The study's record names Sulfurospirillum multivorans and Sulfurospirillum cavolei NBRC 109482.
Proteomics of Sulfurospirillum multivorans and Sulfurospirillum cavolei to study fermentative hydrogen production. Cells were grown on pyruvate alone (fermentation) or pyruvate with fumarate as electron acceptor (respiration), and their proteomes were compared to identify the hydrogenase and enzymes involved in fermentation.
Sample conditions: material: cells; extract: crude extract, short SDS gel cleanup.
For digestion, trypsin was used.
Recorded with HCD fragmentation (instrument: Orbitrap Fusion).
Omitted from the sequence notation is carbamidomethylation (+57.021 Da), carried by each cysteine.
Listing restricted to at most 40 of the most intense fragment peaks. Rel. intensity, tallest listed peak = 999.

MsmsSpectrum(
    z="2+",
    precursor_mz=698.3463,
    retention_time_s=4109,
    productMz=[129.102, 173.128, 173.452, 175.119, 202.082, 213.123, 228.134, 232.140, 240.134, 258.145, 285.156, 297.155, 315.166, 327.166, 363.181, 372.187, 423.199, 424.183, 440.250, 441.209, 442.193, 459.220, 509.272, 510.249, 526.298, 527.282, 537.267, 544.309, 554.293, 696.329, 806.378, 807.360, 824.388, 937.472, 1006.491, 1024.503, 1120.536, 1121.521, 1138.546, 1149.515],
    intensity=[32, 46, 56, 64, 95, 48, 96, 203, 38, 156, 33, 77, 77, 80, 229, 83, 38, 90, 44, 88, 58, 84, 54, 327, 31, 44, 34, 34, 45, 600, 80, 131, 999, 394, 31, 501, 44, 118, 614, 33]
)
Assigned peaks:
175.119  y1 +R
232.140  y2 +G
363.181  y3 +M
510.249  y4 +F
696.329  y5 +W
824.388  y6 +Q
937.472  y7 +I
1024.503  y8 +S
1138.546  y9 +N
258.145  b3 +SGI
372.187  b4 +N
459.220  b5 +S
807.360  y6-NH3
1006.491  y8-H2O
1120.536  y9-H2O
1121.521  y9-NH3
240.134  b3-H2O
441.209  b5-H2O
442.193  b5-NH3
554.293  b6-H2O
202.082  int. NS
228.134  int. IN
285.156  int. GIN
297.155  int. INS-H2O
315.166  int. INS
ID: SGINSIQWFMGR
Confidence: 0.99
PTMs: none
Formula: C62H94N18O17S
Precursor mass error: +1.1 ppm
Matched intensity: 87%
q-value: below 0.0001
Source protein: Aconitate hydratase B (acnB, A0AA86AM91)
Location: 240-251
Neutral mass: 1394.678 Da
Order taken from the database: S1-I3